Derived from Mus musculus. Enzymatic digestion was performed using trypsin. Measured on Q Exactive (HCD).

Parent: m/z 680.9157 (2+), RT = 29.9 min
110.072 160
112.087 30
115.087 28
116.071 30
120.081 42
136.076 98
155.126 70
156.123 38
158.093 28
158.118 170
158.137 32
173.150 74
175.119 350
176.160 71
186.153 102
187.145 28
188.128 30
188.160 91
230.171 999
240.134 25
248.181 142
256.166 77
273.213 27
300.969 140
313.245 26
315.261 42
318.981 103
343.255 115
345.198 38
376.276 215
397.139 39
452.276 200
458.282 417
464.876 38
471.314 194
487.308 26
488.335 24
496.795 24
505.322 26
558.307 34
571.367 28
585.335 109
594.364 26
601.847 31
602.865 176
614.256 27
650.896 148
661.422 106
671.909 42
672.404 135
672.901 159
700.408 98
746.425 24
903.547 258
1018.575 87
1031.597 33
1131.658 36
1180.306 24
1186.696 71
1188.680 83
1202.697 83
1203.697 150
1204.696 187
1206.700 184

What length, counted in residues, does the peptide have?
7 amino acid residues.

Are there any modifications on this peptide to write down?
Yes. On the peptide: a TMT 6/10/11-plex tag on the N-terminus and a TMT 6/10/11-plex tag on K5.

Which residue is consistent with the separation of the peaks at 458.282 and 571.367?
The gap comes to 113.085. The residue that fits is leucine or isoleucine (L/I), residue mass 113.084.

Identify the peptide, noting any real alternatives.
[+229.1629]-IDLEK[+229.1629]ER
Posterior probability: 0.85
Not ruled out: none found

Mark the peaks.
230.171: intact tag, 458.282: b2, 175.119: y1, 903.547: y5, 452.276: y5++, 672.901: precursor-NH3++ iso1, 672.404: precursor-NH3++, 343.255: b1, 661.422: y3, 700.408: b4, 1018.575: y6, 315.261: a1, 671.909: precursor-H2O++, 112.087: immonium R-NH3, 158.093: y1-NH3, 571.367: b3

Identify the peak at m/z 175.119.
Ion y1 is the peak at m/z 175.119: the last residue (R), charge 1+.